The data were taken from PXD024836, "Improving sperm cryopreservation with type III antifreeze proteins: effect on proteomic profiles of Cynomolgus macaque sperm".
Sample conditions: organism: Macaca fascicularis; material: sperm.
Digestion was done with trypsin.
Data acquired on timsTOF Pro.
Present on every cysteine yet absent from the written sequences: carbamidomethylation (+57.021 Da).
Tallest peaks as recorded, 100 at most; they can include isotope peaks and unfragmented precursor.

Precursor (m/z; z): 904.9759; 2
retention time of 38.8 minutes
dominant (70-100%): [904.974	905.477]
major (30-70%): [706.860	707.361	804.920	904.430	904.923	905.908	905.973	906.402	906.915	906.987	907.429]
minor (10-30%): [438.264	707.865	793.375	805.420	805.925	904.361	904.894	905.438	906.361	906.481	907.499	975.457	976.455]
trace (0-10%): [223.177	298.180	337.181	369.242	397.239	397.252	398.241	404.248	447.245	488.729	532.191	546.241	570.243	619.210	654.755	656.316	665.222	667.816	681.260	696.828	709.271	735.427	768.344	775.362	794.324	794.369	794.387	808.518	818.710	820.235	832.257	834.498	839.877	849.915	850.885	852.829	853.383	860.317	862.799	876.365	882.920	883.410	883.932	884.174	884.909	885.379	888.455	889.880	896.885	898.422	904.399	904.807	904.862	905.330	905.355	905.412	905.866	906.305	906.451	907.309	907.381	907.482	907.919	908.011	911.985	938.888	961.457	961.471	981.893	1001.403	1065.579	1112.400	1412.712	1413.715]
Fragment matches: 404.248 = y3, 975.457 = y8, 1412.712 = y12, 706.860 = y12^2, 804.920 = y14^2, 397.239 = b4, 735.427 = b7, 834.498 = b8, 904.974 = parent^2, 707.361 = y12^2 isotope, 707.865 = y12^2 2nd isotope, 805.420 = y14^2 isotope, 976.455 = y8 isotope, 1413.715 = y12 isotope
Peptide: SLPVPQLVPETEDEKK (fairly high, 90%)
Modifications: none
Calculated mass: 1807.9567 Da
Share of listed intensity explained: 25%
Bonds covered: 5 of 15
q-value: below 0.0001